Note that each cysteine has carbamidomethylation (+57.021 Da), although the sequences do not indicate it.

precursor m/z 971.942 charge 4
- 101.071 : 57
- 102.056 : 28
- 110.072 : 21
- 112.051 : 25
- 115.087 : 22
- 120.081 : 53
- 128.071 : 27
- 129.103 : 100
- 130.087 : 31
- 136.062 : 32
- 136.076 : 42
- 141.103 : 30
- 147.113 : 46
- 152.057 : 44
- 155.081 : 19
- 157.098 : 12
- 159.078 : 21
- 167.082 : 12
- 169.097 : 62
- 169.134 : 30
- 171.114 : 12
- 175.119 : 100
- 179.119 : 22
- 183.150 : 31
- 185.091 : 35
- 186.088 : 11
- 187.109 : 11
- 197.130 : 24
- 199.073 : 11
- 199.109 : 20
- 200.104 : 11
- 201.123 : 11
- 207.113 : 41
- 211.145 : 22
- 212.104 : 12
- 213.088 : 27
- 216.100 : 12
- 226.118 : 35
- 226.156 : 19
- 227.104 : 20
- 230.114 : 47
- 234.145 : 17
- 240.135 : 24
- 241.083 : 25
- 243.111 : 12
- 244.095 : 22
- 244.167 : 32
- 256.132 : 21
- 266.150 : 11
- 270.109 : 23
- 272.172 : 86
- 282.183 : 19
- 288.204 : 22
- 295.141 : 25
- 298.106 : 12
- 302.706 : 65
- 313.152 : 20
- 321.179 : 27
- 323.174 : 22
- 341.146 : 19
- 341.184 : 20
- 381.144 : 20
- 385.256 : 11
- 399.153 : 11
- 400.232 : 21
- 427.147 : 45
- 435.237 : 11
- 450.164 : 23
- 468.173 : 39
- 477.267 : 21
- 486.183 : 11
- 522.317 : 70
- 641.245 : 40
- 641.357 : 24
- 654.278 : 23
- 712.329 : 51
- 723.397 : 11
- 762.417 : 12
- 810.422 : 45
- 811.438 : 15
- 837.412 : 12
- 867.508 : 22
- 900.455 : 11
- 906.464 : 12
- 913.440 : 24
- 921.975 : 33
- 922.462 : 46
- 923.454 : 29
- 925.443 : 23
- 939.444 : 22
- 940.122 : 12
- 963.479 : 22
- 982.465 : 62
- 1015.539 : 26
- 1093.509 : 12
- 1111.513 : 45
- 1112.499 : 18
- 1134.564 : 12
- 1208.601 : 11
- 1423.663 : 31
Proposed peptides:
  QGTESPALATSST[+79.9663]PDKPASLAAGNEPSQEGDSSNPHIR - 40%
  QGTESPALATSSTPDKPAS[+79.9663]LAAGNEPSQEGDSSNPHIR - 20%
  QGTESPALATSS[+79.9663]TPDKPASLAAGNEPSQEGDSSNPHIR - 15%
  QGTESPALATS[+79.9663]STPDKPASLAAGNEPSQEGDSSNPHIR - 15%
The peaks do not settle the modification site.
Protein: YAG7-like dimerisation domain-containing protein (NCU03399, Q7RY12); Taxon: Neurospora crassa
Annotation, assuming the first: {"101.07": "a1", "102.06": "imm(E)", "110.07": "imm(H)", "175.12": "y1", "186.09": "b2", "200.10": "int AAG", "243.11": "int AGN", "270.11": "b3-NH3", "282.18": "int PAL", "288.20": "y2", "295.14": "int PSQ-H2O", "313.15": "int PSQ", "341.15": "int NEP", "341.18": "int PDK", "399.15": "b4-NH3", "486.18": "b5-NH3", "522.32": "y4", "654.28": "b7-NH3", "712.33": "y13^2", "723.40": "y6", "810.42": "y7", "837.41": "b9-H2O", "925.44": "y8", "939.44": "b10-NH3", "982.47": "y9", "1093.51": "y10-H2O", "1111.51": "y10", "1423.66": "y13"}

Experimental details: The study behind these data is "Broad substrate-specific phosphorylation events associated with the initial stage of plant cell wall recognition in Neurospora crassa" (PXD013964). Source species: Neurospora crassa. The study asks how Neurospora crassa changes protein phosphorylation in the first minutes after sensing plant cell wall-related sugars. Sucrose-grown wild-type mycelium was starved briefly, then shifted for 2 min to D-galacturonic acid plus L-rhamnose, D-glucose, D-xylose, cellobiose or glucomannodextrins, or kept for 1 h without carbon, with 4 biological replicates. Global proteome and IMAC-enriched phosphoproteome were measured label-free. Digestion of the proteins employed trypsin. Mass spectrometer: Q Exactive.